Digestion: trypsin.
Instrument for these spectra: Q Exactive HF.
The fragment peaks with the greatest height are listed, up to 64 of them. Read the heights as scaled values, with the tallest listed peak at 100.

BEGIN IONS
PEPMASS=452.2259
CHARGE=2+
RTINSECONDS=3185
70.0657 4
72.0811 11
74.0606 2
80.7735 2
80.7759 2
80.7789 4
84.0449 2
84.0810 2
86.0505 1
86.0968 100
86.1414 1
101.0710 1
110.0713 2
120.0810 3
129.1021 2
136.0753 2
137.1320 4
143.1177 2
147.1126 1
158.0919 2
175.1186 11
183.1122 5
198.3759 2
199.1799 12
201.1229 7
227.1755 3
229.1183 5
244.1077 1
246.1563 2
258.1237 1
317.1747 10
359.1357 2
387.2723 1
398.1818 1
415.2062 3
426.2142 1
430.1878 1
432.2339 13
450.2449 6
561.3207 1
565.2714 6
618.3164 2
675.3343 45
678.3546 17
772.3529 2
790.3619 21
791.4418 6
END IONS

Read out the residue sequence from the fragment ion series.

The precursor has m/z 452.2259 and charge 2+, which gives a neutral mass of 902.437 Da.

The y ladder begins at 19.018 (water plus a proton) and is read from the C-terminus:
y1 175.1186: +156.1008 = R
y2 246.1563: +71.0377 = A
y3 432.2339: +186.0776 = W
y4 618.3164: +186.0825 = W
y5 675.3343: +57.0179 = G
y6 790.3619: +115.0276 = D
Interval from the last y ion to the full peptide (MH+): 113.08 = L/I

Peptide matched to the spectrum: IDGWWAR, computed mass 902.440 Da. The ladders do not distinguish L from I.

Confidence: 99%
Explained peaks:
Imm-L/I	86.0968
y1-NH3	158.0919
y1	175.1186
a2	201.1229
b2	229.1183
int(GW)	244.1077
y2	246.1563
int(WA)	258.1237
int(DGW)	359.1357
y3-NH3	415.2062
int(GWW)	430.1878
y3	432.2339
y4	618.3164
y5	675.3343
y6-H2O	772.3529
y6	790.3619
Further peaks fit a co-eluting peptide: ILLDQFR (2+, m/z 452.77): b2 227.1755, y3 450.2449, y4 565.2714, y5 678.3546, y6 791.4418